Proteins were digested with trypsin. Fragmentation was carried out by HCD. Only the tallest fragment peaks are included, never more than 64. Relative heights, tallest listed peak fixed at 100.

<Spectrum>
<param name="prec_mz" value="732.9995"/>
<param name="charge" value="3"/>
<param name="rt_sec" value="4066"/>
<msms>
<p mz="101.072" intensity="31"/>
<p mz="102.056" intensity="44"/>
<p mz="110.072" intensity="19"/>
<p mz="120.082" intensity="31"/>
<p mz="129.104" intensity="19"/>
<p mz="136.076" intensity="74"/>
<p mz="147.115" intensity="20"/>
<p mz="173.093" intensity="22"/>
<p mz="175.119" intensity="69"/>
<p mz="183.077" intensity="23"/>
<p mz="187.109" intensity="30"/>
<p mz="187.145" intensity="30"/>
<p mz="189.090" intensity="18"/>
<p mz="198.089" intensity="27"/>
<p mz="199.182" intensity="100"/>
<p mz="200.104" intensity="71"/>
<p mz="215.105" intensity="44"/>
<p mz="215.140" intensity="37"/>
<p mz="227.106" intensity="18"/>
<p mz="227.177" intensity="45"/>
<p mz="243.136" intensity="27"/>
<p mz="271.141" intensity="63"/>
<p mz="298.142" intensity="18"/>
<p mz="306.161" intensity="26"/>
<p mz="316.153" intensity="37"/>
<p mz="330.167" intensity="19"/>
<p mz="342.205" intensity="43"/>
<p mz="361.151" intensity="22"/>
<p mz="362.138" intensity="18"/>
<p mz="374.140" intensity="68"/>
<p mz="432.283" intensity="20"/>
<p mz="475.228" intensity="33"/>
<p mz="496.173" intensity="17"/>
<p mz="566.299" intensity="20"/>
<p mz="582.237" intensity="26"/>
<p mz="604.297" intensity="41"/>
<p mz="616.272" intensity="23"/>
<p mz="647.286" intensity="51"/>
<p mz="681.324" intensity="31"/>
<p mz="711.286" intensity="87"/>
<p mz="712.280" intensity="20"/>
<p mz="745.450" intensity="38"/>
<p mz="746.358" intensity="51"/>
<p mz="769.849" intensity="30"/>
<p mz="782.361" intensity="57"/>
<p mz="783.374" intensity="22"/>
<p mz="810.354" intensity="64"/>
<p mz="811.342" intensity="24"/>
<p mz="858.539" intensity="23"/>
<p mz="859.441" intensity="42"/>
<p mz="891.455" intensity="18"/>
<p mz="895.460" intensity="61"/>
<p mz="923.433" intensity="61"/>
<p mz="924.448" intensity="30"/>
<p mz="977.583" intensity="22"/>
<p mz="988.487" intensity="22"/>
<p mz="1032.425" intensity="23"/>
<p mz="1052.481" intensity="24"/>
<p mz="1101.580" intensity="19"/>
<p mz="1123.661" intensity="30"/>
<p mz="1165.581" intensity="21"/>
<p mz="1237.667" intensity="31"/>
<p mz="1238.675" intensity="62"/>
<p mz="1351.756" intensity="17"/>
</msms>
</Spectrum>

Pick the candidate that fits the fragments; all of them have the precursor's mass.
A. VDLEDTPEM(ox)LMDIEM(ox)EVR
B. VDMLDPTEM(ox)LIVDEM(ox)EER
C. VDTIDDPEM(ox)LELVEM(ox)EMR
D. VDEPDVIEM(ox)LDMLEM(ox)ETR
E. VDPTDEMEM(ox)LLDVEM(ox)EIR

Pick C, VDTIDDPEM(ox)LELVEM(ox)EMR. Number of matched b and y ions: 2 for A, 2 for B, 12 for C, 2 for D and 2 for E.

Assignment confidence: probable, 95%
Next best: VDTIDDPEM(ox)LELVEMEM(ox)R (unlikely, 5%)
Matched peaks for the first candidate: {"102.056": "immonium E", "175.119": "y1", "187.109": "a2", "215.105": "b2", "298.142": "b3-H2O", "306.161": "y2", "316.153": "b3", "330.167": "DTI internal", "374.140": "PEM(ox) internal", "582.237": "y4", "616.272": "PEM(ox)LE internal", "647.286": "y5-CH4SO", "711.286": "y5", "746.358": "y6-CH4SO", "769.849": "y12^2", "810.354": "y6", "859.441": "y7-CH4SO", "923.433": "y7", "988.487": "y8-CH4SO", "1032.425": "b9", "1052.481": "y8", "1165.581": "y9"}
Probably co-isolated: ILDYTIIEATAIK/2 at m/z 732.43, with y1 147.115, b2 227.177, b3 342.205, y4 432.283, y7 745.450, y8 858.539, y11 1237.667